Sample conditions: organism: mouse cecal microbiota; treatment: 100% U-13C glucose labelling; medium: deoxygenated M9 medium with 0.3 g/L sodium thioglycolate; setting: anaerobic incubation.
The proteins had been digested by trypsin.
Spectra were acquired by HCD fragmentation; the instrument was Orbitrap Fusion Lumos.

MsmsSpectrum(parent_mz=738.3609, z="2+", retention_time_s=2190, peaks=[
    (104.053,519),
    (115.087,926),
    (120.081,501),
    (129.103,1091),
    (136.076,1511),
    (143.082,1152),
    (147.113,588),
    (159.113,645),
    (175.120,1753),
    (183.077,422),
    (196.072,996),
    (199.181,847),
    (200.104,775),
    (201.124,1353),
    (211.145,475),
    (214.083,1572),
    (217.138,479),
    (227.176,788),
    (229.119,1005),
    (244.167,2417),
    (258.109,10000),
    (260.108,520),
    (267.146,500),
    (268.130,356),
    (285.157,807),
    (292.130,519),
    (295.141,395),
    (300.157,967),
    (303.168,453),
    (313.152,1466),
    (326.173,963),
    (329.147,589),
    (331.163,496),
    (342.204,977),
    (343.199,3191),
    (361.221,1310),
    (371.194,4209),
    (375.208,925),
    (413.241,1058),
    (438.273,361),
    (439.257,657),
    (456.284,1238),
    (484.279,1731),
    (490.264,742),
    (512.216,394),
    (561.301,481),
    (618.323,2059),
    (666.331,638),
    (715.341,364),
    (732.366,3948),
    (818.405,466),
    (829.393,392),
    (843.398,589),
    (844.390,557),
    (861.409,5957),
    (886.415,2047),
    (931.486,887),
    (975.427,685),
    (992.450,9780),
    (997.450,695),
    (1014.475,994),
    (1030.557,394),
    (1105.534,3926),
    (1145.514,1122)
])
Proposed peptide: AADLLMENGAESVR
Match confidence: confident
Modified residues: none | Monoisotopic mass: 1474.7086 Da | Precursor error: -0.9 ppm | Intensity explained: 69% | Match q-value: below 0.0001 | Observed mass: 1474.707 Da | Order taken from the database: S12-V13
Peak assignments: {"y1": 175.12, "y3": 361.22, "y4": 490.26, "y5": 561.30, "y6": 618.32, "y7": 732.37, "y8": 861.41, "y9": 992.45, "y10": 1105.53, "b2": 143.08, "b3": 258.11, "b4": 371.19, "b5": 484.28, "y7-17": 715.34, "y8-18": 843.40, "y8-17": 844.39, "y9-17": 975.43, "a2": 115.09, "a4": 343.20, "a5": 456.28, "internal LL-28": 199.18, "internal DL-28": 201.12, "internal LL": 227.18, "internal DL": 229.12, "internal ADL": 300.16, "internal DLL": 342.20, "internal ADLL": 413.24, "imm M": 104.05}